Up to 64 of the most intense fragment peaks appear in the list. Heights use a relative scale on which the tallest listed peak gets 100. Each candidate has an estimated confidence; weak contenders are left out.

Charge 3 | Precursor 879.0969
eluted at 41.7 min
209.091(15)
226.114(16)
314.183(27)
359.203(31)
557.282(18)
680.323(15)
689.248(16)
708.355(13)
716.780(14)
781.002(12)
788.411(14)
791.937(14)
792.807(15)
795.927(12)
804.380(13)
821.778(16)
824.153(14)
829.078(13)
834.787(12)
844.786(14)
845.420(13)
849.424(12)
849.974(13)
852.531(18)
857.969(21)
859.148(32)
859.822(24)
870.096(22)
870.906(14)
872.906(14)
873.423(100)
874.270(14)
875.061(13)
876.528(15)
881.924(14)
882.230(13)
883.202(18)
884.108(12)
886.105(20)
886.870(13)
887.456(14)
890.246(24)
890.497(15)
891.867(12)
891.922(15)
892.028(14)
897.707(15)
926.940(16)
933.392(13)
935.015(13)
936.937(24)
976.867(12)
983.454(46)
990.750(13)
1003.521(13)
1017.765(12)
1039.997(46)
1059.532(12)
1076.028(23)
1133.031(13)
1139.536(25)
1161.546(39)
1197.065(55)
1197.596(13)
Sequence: NKAGWLDSELNMFTHQYLQPSR (probable, 90%)
Calculated mass: 2634.2649 Da; Mass error: +1.5 ppm; Explained intensity: 37%; Cleavages seen: 10 of 21; Protein: Mitofusin-2 (Mfn2, Q80U63)
Peak annotations: 359.203 [y3], 983.454 [y16 2+], 1039.997 [y17 2+], 1133.031 [y18 2+], 1161.546 [y19 2+], 1197.065 [y20 2+], 314.183 [b3], 557.282 [b5], 680.323 [b12 2+], 804.380 [b14 2+], 872.906 [b15 2+], 936.937 [b16 2+], 226.114 [b2-NH3], 873.423 [p-NH3 3+]

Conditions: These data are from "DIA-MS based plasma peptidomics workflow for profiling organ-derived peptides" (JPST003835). The sample comes from Mus musculus. The sample: material: cerebellum; extract: endogenous peptide extract. No protease was used to prepare these peptides. These spectra were measured on timsTOF HT.